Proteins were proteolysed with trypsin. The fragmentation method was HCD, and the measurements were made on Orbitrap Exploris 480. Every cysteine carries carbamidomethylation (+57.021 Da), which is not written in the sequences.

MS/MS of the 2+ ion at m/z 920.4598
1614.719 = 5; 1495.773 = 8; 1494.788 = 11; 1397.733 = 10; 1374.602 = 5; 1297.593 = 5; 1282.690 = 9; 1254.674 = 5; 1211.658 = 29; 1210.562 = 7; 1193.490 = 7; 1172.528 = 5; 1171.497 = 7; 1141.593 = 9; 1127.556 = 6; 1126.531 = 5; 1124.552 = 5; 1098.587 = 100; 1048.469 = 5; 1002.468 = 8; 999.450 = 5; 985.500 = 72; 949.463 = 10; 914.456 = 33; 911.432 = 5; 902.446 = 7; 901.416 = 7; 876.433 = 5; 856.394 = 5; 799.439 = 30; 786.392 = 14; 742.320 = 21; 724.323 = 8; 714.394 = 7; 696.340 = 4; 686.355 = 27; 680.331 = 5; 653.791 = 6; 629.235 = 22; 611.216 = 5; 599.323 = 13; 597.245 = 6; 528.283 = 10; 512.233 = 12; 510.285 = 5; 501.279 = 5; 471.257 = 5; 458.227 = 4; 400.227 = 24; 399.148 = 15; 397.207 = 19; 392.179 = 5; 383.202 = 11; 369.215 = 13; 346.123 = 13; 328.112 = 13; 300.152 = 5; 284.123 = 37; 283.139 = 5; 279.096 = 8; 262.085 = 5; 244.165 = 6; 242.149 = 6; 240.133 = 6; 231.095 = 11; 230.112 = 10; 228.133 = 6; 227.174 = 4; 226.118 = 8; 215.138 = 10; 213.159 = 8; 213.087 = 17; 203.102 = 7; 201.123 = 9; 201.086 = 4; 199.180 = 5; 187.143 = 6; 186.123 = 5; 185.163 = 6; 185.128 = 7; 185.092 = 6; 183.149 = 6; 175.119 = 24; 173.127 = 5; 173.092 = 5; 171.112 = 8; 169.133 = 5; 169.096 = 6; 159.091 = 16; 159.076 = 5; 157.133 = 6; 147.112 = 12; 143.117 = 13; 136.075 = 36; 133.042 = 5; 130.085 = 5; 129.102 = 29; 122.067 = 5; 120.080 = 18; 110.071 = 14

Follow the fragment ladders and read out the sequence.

Charge 2+ and m/z 920.4598 put the neutral mass of the precursor at 1838.905 Da.

The y ions, taken from the C-terminus, build up from water plus a proton (19.018):
y1 175.119: +156.101 = R
y ion 400.227: +225.108 = a gap, perhaps P + Q
y ion 471.257: +71.030 = A
y ion 528.283: +57.026 = G
y ion 599.323: +71.040 = A
y ion 686.355: +87.032 = S
y ion 799.439: +113.084 = L/I
y ion 914.456: +115.017 = D
y ion 985.500: +71.044 = A
y ion 1098.587: +113.087 = L/I
y ion 1211.658: +113.071 = L/I
y ion 1282.690: +71.032 = A
y ion 1397.733: +115.043 = D
y ion 1494.788: +97.055 = P
From the final y ion to the full peptide (MH+): 345.12 = residues not identified by this step

Stepping through the b ions from the N-terminus, beginning from a proton (1.007):
b2 231.095: +230.088 = a gap, perhaps E + T
b3 346.123: +115.028 = D
b ion 629.235: +283.112 = residues not identified by this step
b ion 742.320: +113.085 = L/I

Together the steps give <gap 230.088>DPDALLADLSAGA<gap 225.108>R, with each open stretch written as its mass. Mass does not tell L from I, so L stands for either.

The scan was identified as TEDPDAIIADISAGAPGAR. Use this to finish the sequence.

230.088 = TE (calculated 230.090)
225.108 = PGA (calculated 225.111)
Its calculated mass is 1838.901 Da, and the precursor gives 1838.905.

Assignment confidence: firm, 99%
Fragment matches:
175.119: y1
400.227: y4
471.257: y5
528.283: y6
599.323: y7
686.355: y8
799.439: y9
914.456: y10
985.500: y11
1098.587: y12
1211.658: y13
1282.690: y14
1397.733: y15
1494.788: y16
231.095: b2
346.123: b3
629.235: b6
742.320: b7
383.202: y4-17
213.087: b2-18
328.112: b3-18
611.216: b6-18
724.323: b7-18
203.102: a2
911.432: parent-18^2
157.133: internal AI-28
159.076: internal SA
169.096: internal AP
173.127: internal IS-28
185.128: internal AI
199.180: internal II-28
201.123: internal IS
226.118: internal GAP
227.174: internal II
283.139: internal GAPG
284.123: internal PDA
300.152: internal DAI
397.207: internal PDAI
399.148: internal DPDA